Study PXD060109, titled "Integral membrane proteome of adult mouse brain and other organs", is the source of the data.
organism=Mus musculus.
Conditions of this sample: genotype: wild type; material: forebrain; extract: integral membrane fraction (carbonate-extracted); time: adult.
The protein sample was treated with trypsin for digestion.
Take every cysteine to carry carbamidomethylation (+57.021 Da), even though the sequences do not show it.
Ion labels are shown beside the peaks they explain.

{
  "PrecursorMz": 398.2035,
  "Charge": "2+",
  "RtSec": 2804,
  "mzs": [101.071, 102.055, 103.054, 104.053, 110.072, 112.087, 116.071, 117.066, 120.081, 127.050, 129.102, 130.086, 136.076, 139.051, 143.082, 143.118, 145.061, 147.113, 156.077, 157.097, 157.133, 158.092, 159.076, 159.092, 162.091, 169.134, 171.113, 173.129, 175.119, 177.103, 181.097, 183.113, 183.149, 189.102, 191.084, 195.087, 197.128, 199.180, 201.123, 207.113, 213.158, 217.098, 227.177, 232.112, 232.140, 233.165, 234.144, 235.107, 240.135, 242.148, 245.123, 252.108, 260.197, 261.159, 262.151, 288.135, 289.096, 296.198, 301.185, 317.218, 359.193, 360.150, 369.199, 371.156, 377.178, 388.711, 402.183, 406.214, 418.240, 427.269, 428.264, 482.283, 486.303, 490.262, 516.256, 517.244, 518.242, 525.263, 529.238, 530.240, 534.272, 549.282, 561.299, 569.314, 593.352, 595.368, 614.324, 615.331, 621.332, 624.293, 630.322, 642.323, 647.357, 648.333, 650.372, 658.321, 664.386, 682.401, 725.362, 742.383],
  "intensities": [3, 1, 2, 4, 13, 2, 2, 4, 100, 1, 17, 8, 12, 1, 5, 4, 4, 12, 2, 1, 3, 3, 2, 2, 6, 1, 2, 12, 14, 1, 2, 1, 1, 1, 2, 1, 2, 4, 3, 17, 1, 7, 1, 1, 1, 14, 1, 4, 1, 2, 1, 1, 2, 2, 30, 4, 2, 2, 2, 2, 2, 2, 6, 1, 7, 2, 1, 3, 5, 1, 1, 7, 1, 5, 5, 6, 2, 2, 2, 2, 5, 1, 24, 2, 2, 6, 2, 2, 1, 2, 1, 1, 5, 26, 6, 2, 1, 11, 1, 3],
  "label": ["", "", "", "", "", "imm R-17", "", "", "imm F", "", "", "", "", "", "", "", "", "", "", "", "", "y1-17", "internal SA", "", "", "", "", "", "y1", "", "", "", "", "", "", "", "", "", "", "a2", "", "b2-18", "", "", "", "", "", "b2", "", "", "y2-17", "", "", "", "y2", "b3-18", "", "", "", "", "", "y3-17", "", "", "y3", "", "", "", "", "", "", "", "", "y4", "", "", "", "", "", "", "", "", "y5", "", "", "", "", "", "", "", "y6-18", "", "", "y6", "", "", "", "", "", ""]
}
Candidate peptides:
  FSALDSR: 0.99
Calculated mass: 794.3923 Da
Share of listed intensity explained: 47%
Bond coverage: 6 of 6
Source protein: UDP-glucose:glycoprotein glucosyltransferase 1 (Uggt1, Q6P5E4)
Position in protein: 723-729